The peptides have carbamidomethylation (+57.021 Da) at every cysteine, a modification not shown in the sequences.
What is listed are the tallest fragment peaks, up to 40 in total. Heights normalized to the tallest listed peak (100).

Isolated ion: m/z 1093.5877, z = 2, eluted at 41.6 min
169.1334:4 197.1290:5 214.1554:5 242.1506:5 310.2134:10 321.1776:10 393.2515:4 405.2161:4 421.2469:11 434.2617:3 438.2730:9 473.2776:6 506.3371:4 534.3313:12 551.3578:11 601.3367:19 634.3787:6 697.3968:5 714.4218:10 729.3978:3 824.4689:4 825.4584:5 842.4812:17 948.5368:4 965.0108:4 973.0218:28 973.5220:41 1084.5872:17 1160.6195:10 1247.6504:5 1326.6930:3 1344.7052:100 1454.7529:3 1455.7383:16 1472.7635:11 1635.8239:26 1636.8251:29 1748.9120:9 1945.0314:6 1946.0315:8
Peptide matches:
- QLPVIYQPSPDNSISLISSK	99%
Modifications: none
Chemical formula: C98H160N24O32
Calculated monoisotopic mass: 2185.1630 Da
Matched intensity: 97%
Bond coverage: 11 of 19
Species: Ferrimicrobium acidiphilum
Measured neutral mass: 2185.161 Da
Fragment annotation:
int(PV-CO)	169.1334
int(PV)	197.1290
a_2	214.1554
b_2	242.1506
int(LPV)	310.2134
y_3	321.1776
int(IYQ)	405.2161
b_4-NH3	421.2469
y_4	434.2617
b_4	438.2730
int(PVIY)	473.2776
b_5-NH3	534.3313
b_5	551.3578
int(PVIYQ)	601.3367
y_6	634.3787
b_6-NH3	697.3968
b_6	714.4218
b_7-H2O	824.4689
b_7-NH3	825.4584
b_7	842.4812
y_9	948.5368
y_18²⁺	973.0218
y_18²⁺ M+1	973.5220
precursor-H2O²⁺	1084.5872
y_11	1160.6195
y_12	1247.6504
y_13-H2O	1326.6930
y_13	1344.7052
y_14-H2O	1454.7529
y_14-NH3	1455.7383
y_14	1472.7635
y_15	1635.8239
y_15 M+1	1636.8251
y_16	1748.9120
y_18	1945.0314
y_18 M+1	1946.0315

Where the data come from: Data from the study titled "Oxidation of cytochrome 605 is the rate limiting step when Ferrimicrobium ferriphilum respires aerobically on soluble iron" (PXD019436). The sample was sourced from Ferrimicrobium acidiphilum DSM 19497. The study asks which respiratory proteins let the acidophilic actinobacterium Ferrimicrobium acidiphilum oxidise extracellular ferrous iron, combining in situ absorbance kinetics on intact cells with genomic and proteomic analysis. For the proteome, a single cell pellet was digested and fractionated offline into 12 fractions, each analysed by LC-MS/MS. Conditions of this sample: strain: DSM 19497; material: cells. Digestion enzyme: trypsin. Mass spectrometer Orbitrap Fusion, fragmentation HCD.